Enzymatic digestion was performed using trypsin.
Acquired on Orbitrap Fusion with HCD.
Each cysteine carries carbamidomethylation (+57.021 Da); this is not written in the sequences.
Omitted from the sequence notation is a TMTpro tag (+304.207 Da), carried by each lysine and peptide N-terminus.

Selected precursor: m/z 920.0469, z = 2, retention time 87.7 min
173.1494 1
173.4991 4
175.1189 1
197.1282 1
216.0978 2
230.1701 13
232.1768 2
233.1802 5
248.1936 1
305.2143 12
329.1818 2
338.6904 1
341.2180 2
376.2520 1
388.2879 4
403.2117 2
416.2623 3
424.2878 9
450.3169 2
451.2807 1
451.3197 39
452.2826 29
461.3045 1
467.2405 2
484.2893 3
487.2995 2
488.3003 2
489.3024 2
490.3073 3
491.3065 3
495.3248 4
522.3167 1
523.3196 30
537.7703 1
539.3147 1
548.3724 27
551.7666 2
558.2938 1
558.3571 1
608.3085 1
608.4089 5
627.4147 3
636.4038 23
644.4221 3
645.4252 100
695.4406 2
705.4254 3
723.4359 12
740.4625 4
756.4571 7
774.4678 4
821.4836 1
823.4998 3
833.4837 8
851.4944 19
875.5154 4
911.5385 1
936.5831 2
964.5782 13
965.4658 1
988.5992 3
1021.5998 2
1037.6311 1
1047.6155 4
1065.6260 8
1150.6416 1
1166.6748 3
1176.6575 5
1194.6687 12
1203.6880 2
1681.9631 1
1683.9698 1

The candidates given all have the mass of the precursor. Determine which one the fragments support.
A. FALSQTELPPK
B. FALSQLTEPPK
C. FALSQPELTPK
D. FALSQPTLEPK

Chosen: B (FALSQLTEPPK). How many b and y ions match? 11 for A, 15 for B, 9 for C and 9 for D.

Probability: 99%
Labelled peaks:
216.0978,int. SQ
305.2143,tag ion
329.1818,int. LSQ
424.2878,a1
451.3197,y1
452.2826,b1
495.3248,a2
523.3196,b2
548.3724,y2
608.4089,a3
627.4147,y3-H2O
636.4038,b3
645.4252,y3
695.4406,a4
705.4254,b4-H2O
723.4359,b4
756.4571,y4-H2O
774.4678,y4
823.4998,a5
833.4837,b5-H2O
851.4944,b5
875.5154,y5
911.5385,precursor-NH3++
936.5831,a6
964.5782,b6
988.5992,y6
1037.6311,a7
1047.6155,b7-H2O
1065.6260,b7
1166.6748,a8
1176.6575,b8-H2O
1194.6687,b8
1203.6880,y8